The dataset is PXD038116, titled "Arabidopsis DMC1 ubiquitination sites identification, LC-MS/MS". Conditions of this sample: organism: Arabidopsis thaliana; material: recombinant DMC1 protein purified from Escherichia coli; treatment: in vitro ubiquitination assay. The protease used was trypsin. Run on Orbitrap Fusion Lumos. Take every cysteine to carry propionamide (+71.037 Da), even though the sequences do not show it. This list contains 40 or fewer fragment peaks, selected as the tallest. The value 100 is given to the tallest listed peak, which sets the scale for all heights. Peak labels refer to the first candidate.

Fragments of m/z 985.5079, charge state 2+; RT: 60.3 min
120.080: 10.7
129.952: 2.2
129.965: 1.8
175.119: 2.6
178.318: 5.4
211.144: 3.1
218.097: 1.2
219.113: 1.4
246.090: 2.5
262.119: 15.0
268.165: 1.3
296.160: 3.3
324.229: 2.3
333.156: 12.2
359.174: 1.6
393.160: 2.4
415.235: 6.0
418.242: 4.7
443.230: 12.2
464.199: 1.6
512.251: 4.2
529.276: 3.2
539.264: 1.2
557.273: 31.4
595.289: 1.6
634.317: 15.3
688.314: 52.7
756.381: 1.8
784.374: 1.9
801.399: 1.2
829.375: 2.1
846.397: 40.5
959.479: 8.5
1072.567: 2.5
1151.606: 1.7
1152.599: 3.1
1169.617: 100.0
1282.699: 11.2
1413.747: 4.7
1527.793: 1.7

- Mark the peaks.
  {"y_1 +R": 175.119, "y_4 +GSV": 418.242, "y_6 +SE": 634.317, "y_8 +PD": 846.397, "y_9 +L": 959.479, "y_10 +L": 1072.567, "y_11 +P": 1169.617, "y_12 +L": 1282.699, "y_13 +M": 1413.747, "y_14 +N": 1527.793, "b_3 +(pyro)-QLA": 296.160, "b_4 +F": 443.230, "b_5 +N": 557.273, "b_6 +M": 688.314, "b_7 +L": 801.399, "y_5-H2O": 529.276, "y_8-NH3": 829.375, "y_11-H2O": 1151.606, "y_11-NH3": 1152.599, "b_5-H2O": 539.264, "b_7-NH3": 784.374, "a_3": 268.165, "a_4": 415.235, "internal-LP": 211.144, "internal-NM-CO": 218.097, "internal-AF": 219.113, "internal-NM": 246.090, "internal-FN": 262.119, "internal-LPL": 324.229, "internal-AFN": 333.156, "internal-NML": 359.174, "internal-FNM": 393.160, "internal-AFNM": 464.199, "F immonium": 120.080}

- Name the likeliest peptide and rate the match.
  * (pyro)-QLAFNMLPLLPDSEGSVR 0.99

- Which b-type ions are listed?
  b3, b4, b5, b6 and b7.